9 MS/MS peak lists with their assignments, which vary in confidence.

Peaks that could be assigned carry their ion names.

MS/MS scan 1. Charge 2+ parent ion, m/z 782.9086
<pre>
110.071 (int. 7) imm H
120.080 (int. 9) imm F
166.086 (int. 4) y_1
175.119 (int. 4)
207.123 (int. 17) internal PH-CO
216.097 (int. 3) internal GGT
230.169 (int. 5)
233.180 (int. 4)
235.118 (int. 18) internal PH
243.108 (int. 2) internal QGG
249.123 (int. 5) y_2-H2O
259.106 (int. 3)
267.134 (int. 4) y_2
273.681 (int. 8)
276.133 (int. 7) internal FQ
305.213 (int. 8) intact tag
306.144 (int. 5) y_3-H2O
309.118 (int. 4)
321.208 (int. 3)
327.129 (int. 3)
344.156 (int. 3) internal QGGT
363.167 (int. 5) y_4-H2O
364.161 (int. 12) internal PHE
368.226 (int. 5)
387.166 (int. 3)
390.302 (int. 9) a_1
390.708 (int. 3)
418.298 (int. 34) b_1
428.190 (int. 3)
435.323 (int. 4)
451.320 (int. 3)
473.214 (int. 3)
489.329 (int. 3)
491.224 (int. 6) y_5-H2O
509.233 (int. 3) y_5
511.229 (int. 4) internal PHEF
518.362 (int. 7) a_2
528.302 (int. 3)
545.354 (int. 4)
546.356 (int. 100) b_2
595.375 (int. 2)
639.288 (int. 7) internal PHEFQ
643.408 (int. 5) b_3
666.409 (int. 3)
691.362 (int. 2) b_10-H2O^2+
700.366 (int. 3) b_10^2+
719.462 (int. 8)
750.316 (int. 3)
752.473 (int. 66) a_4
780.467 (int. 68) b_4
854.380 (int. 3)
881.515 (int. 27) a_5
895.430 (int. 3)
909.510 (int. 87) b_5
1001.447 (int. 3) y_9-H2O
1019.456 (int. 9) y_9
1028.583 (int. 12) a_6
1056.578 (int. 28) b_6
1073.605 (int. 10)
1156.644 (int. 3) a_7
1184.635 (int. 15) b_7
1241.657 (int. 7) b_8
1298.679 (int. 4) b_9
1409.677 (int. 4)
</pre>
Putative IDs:
  [TMTpro]-LQPHEFQGGTF: 99%
Intensity explained: 86%

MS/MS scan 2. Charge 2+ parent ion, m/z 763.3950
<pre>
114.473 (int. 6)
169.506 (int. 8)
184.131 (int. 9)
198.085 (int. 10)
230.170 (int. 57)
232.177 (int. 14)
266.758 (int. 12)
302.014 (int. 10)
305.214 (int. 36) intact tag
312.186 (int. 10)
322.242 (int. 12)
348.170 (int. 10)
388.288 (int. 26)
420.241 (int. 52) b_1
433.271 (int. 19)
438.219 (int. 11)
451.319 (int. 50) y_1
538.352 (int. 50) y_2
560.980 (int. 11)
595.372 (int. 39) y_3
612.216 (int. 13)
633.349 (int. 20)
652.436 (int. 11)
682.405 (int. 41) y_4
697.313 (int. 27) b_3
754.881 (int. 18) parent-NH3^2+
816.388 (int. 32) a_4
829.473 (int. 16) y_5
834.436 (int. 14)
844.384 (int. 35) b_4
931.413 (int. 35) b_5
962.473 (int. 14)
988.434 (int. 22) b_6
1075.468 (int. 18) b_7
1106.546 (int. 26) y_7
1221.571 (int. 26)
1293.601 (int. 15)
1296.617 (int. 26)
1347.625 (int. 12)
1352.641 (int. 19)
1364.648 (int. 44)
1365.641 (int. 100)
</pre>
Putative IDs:
  [TMTpro]-DNM[Dioxidation]FSGSK[TMTpro]: 85%
Intensity explained: 48%

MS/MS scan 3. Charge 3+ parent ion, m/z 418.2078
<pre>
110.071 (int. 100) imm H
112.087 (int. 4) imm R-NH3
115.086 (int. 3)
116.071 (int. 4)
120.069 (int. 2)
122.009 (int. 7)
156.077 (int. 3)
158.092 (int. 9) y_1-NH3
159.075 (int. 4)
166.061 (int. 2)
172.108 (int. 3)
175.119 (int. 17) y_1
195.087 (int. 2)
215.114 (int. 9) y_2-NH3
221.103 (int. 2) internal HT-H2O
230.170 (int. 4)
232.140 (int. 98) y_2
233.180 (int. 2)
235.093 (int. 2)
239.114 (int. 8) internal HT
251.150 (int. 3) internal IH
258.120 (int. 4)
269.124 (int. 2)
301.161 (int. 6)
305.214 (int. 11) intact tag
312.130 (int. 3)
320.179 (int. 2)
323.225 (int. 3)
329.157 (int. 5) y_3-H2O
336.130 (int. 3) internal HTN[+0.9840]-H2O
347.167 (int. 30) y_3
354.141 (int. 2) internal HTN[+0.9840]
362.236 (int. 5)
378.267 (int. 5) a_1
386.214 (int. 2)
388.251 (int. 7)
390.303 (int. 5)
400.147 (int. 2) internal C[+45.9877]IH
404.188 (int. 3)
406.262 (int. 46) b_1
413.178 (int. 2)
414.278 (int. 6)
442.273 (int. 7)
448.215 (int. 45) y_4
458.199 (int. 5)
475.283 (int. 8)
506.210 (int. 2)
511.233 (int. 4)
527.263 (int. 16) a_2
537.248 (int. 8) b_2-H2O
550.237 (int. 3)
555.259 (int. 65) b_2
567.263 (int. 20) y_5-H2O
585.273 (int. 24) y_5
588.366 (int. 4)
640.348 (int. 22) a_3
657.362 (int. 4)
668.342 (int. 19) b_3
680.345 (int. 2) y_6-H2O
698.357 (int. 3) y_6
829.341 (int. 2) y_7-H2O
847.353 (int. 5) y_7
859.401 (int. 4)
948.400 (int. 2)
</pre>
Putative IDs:
  [+304.2071]-TC[+45.9877]IHTN[+0.9840]GR: 90%

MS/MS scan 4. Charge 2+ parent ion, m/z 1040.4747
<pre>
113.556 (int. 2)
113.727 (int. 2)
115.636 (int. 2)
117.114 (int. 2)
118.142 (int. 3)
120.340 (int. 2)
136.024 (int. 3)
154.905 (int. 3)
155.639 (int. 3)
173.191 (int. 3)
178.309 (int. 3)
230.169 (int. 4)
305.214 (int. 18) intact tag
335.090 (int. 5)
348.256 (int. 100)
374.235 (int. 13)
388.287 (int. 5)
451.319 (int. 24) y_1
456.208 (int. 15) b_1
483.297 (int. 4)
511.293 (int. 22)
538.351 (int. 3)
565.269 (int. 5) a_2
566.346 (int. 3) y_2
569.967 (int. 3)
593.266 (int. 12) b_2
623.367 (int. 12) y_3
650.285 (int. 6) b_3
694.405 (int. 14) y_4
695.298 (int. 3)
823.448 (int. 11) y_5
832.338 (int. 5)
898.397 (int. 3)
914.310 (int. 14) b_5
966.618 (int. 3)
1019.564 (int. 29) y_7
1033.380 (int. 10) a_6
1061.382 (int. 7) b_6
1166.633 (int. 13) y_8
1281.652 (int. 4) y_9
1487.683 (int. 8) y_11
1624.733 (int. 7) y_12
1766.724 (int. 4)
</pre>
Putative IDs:
  [+304.2071]-C[+47.9847]HGC[+45.9877]DFPVEAGDK[+304.2071]: 40%

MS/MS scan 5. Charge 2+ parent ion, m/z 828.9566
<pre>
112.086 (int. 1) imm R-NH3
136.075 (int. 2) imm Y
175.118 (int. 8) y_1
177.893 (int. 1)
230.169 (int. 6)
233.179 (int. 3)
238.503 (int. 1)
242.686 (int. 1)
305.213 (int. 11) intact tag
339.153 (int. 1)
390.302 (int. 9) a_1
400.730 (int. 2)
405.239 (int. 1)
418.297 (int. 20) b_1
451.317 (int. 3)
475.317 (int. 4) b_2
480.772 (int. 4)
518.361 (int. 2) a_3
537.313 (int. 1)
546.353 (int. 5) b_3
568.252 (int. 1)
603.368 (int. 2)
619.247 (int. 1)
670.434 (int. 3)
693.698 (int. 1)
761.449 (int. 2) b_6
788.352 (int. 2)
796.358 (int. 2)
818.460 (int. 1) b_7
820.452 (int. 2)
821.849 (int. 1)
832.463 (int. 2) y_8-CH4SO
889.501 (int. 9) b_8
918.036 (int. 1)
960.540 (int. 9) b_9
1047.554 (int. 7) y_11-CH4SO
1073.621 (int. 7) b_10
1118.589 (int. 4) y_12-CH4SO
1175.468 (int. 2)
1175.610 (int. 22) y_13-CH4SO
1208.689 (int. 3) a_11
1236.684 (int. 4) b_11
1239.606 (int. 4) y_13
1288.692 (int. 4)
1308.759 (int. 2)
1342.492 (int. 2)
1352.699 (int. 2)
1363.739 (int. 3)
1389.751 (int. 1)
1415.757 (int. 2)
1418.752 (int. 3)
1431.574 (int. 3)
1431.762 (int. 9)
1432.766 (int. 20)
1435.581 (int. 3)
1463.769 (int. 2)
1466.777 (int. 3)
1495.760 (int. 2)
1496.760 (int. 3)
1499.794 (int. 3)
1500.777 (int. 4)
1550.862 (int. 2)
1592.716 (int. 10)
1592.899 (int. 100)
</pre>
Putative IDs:
  [TMTpro]-IGAGGTGAALYVM[Oxidation]R: 99%
Intensity explained: 37%

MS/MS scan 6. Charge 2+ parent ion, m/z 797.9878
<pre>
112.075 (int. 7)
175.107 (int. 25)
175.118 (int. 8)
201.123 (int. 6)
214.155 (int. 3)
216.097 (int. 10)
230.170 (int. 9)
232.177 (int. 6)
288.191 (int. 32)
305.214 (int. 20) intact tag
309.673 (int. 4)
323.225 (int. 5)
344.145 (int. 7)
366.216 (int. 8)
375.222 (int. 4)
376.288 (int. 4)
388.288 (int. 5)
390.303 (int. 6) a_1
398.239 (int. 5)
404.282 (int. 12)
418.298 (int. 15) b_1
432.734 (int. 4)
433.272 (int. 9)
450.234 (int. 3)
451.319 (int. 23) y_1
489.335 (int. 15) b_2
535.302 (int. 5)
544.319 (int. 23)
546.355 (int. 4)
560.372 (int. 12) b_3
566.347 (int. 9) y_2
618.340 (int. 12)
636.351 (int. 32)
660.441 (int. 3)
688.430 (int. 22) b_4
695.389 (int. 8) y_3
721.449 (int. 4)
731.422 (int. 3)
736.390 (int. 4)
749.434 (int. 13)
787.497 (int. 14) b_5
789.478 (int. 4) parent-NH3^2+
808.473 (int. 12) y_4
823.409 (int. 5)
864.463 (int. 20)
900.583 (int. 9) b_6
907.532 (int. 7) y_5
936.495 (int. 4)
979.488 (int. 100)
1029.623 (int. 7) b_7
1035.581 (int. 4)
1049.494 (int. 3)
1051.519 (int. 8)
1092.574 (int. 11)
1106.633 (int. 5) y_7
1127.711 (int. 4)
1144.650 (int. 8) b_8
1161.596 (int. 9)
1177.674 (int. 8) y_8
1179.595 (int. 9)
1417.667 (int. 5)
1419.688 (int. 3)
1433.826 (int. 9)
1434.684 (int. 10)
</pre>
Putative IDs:
  [TMTpro]-LAAQVLEDK[TMTpro]: 99%
Intensity explained: 30%

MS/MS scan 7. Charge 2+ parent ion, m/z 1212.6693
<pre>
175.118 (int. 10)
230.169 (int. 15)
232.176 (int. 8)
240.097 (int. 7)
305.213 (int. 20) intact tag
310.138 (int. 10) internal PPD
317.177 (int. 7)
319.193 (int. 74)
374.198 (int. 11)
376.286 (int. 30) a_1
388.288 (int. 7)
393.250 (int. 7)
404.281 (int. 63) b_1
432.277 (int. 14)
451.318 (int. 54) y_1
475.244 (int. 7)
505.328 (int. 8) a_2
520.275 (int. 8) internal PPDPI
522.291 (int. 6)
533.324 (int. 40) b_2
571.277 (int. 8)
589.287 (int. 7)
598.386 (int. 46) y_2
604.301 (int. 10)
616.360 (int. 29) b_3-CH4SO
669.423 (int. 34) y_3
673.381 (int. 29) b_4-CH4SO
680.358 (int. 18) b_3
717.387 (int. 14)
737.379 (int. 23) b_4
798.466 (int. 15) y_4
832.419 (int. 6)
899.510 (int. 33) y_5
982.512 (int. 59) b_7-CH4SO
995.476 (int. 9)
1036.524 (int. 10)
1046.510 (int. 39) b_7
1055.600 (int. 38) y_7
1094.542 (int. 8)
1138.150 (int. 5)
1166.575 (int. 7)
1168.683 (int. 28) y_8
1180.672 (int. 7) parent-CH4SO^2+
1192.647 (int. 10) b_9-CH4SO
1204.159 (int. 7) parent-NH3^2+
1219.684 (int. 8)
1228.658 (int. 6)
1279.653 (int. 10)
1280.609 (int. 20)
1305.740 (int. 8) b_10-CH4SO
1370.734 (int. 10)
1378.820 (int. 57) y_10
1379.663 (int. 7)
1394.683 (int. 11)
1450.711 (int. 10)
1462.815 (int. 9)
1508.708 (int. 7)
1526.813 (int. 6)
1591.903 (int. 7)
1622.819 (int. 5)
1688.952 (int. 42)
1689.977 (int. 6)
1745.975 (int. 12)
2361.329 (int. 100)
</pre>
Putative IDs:
  [TMTpro]-VEM[Oxidation]GPPDPILGVTEAFK[TMTpro]: 99%
Intensity explained: 57%

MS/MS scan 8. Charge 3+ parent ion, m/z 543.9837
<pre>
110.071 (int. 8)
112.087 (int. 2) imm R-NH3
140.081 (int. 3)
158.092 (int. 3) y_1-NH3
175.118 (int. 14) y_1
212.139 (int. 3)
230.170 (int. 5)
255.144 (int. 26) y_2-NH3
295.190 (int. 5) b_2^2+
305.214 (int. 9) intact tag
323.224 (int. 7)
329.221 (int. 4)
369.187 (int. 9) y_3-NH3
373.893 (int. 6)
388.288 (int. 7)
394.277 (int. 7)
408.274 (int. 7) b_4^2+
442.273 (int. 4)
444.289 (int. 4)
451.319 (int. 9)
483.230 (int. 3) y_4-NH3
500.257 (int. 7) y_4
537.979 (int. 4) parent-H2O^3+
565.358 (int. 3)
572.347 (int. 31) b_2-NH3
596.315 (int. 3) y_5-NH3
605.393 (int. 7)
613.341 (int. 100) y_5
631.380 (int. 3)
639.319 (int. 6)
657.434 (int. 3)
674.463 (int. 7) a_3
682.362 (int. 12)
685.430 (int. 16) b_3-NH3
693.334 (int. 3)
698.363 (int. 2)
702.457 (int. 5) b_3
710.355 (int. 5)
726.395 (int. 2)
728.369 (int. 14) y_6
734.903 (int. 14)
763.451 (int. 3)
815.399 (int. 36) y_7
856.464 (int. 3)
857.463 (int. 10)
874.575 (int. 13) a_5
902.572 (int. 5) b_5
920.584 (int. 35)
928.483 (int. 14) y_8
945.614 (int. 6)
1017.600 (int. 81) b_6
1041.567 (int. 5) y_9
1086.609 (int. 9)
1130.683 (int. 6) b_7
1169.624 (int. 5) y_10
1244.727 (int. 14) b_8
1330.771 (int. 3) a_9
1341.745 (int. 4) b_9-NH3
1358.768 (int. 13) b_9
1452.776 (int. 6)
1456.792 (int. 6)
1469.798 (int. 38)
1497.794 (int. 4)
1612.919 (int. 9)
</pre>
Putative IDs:
  [TMTpro]-RQIISN[Deamidated]LNNPR: 99%
Intensity explained: 65%

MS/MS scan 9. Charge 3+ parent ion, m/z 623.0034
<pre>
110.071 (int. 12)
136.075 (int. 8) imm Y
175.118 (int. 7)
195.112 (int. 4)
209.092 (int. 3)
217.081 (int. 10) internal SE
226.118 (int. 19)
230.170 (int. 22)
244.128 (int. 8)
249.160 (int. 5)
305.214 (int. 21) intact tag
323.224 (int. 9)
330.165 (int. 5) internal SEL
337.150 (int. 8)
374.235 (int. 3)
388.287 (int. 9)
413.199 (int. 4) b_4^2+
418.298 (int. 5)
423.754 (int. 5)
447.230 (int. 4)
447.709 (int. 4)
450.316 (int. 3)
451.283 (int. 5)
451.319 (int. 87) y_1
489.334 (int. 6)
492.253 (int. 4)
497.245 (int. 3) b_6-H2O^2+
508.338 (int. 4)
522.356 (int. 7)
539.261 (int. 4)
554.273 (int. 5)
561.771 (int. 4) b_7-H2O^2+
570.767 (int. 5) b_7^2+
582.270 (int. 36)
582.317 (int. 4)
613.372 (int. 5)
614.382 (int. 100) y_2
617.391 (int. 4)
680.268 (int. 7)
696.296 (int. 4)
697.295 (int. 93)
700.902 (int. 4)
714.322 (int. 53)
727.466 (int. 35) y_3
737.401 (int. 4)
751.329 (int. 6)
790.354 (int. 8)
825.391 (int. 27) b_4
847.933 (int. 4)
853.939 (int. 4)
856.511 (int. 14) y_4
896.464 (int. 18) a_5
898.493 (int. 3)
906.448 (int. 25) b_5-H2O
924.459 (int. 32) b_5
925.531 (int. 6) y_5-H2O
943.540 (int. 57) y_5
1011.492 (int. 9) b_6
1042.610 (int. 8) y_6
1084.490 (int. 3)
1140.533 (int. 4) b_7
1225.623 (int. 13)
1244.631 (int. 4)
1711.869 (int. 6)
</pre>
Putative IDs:
  C[+45.9877]QDK[+304.2071]VSELYK[+304.2071]: 90%

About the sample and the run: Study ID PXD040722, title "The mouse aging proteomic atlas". The biological source of the sample is Mus musculus. The sample was digested using trypsin. Acquisition instrument: Orbitrap Fusion Lumos.